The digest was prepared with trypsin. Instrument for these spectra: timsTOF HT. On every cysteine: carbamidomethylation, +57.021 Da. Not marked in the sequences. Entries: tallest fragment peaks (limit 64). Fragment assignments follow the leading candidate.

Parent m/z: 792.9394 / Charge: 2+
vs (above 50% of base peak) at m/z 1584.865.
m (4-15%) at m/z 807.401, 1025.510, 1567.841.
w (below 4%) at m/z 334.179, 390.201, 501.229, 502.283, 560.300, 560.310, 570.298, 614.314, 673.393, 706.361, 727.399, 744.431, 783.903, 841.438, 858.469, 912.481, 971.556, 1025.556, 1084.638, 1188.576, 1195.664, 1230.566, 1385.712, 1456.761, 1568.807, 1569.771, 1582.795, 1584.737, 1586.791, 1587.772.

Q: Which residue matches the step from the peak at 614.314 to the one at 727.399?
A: Gap: 113.085 | Match: leucine or isoleucine (L/I) | Residue mass: 113.084

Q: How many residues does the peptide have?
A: 15 residues in total.

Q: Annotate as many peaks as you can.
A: 390.201: y3 +QDK, 560.300: y5 +GI, 673.393: y6 +L, 744.431: y7 +A, 858.469: y8 +N, 971.556: y9 +L, 1084.638: y10 +I, 1385.712: y13 +ADD, 1456.761: y14 +A, 501.229: b5, 614.314: b6 +I, 727.399: b7 +L, 841.438: b8 +N, 912.481: b9 +A, 1025.556: b10 +L, 1195.664: b12 +GI, 1584.865: p

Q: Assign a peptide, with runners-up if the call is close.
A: KAADDILNALGIQDK
Estimated confidence: confident, 99%
Other contenders: none close

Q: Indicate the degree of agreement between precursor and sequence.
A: Against the calculated m/z of 792.9332, the error is +7.8 ppm.

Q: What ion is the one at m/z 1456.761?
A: The peak at m/z 1456.761 is the ion y14, which here means the last 14 residues (AADDILNALGIQDK), charge 1+.

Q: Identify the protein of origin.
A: Citrate synthase (D1632_04080, A0A3M7LG39), residues 322 to 336; number of other genes with the same peptide: 1.

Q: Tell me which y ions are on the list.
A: y3, y5, y6, y7, y8, y9, y10, y13 and y14.